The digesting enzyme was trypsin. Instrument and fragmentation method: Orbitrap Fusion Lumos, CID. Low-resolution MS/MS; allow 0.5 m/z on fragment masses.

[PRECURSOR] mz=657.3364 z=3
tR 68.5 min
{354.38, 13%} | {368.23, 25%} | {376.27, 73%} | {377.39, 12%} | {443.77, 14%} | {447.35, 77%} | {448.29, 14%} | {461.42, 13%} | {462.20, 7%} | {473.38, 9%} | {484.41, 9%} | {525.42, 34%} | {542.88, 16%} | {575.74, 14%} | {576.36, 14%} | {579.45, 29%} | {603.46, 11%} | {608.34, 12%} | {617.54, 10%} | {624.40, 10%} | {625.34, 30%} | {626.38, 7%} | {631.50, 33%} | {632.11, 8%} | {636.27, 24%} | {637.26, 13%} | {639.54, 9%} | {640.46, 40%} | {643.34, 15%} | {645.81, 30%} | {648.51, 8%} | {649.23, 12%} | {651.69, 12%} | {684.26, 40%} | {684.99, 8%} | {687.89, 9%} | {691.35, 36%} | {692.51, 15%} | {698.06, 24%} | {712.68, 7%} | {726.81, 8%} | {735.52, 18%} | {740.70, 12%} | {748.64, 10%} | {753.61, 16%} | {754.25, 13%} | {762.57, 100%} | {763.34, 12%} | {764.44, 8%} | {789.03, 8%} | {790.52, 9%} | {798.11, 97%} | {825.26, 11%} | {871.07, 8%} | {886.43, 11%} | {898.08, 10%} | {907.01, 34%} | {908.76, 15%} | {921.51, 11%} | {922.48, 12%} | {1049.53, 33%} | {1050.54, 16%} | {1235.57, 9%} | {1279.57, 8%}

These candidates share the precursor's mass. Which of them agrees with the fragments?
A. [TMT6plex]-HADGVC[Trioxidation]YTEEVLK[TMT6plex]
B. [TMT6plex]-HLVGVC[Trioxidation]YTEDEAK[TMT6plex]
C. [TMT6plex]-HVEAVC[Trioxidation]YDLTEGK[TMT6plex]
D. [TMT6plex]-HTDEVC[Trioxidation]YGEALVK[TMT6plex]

It is B, [TMT6plex]-HLVGVC[Trioxidation]YTEDEAK[TMT6plex]. b and y ions matched: 4 for A, 22 for B, 4 for C and 5 for D.

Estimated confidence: high, 90%
Identified fragments:
376.27,y1
447.35,y2
576.36,y3
691.35,y4
921.51,y6
461.42,y6(2+)
542.88,y7(2+)
1235.57,y8
579.45,b3
636.27,b4
735.52,b5
368.23,b5(2+)
886.43,b6
443.77,b6(2+)
1049.53,b7
525.42,b7(2+)
575.74,b8(2+)
1279.57,b9
640.46,b9(2+)
698.06,b10(2+)
762.57,b11(2+)
798.11,b12(2+)
631.50,b9-18(2+)
789.03,b12-18(2+)
377.39,y1 13C
448.29,y2 13C
637.26,b4 13C
692.51,y4 13C
1050.54,b7 13C